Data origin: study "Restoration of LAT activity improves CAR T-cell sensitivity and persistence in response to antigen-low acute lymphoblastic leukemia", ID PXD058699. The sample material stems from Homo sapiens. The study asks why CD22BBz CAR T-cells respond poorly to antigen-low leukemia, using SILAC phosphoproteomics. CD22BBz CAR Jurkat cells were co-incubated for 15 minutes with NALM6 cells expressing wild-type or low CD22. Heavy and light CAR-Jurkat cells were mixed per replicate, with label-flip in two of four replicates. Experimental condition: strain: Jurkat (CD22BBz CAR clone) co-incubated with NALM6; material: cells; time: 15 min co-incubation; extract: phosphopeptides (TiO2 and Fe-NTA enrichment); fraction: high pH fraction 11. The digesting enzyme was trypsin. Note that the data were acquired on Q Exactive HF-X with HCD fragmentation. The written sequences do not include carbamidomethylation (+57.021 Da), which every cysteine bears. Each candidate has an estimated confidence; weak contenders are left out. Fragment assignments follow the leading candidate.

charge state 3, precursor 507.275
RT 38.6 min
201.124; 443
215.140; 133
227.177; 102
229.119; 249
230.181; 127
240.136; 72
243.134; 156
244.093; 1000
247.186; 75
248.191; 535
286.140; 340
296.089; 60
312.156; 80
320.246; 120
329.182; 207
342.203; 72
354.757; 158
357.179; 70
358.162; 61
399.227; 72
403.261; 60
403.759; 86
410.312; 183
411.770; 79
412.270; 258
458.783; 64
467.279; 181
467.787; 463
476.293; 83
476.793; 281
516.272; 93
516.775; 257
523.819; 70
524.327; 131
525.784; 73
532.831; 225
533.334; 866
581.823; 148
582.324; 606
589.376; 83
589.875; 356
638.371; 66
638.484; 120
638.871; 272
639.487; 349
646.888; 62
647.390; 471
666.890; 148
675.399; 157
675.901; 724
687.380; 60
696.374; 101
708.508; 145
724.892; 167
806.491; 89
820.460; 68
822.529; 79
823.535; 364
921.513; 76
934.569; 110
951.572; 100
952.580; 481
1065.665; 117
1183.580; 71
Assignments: [(248.191, "y2"), (410.312, "y3"), (639.487, "y5"), (320.246, "y5++"), (806.491, "y6"), (921.513, "y7"), (525.784, "y8++"), (582.324, "y9++"), (638.871, "y10++"), (696.374, "y11++"), (724.892, "y12++"), (244.093, "b3"), (357.179, "b4"), (230.181, "y2-H2O"), (708.508, "y6-H3PO4"), (354.757, "y6-H3PO4++"), (823.535, "y7-H3PO4"), (412.270, "y7-H3PO4++"), (952.580, "y8-H3PO4"), (476.793, "y8-H3PO4++"), (516.775, "y8-H2O++"), (1065.665, "y9-H3PO4"), (533.334, "y9-H3PO4++"), (589.875, "y10-H3PO4++"), (647.390, "y11-H3PO4++"), (687.380, "y11-H2O++"), (675.901, "y12-H3PO4++"), (329.182, "a4"), (201.124, "internal-DL-CO"), (215.140, "internal-LE-CO"), (227.177, "internal-LL"), (229.119, "internal-DL"), (243.134, "internal-LE"), (286.140, "internal-GDL"), (342.203, "internal-DLL"), (358.162, "internal-LED"), (399.227, "internal-GDLL")]
Top hit: AGDLLEDS[Phospho]PK[Label:2H(4)]R[Label:13C(6)]PK[Label:2H(4)] (0.99)
Mods: phosphorylation on S8, a SILAC label on K10, a heavy SILAC label on R11 and a SILAC label on K13
Chemical formula: C55[13C]6H97[2H]8N18O24P
Cleavages seen: 10 of 12
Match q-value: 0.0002
Protein: Hepatoma-derived growth factor (HDGF, P51858)
Protein's organism: Homo sapiens
Neutral mass: 1518.803 Da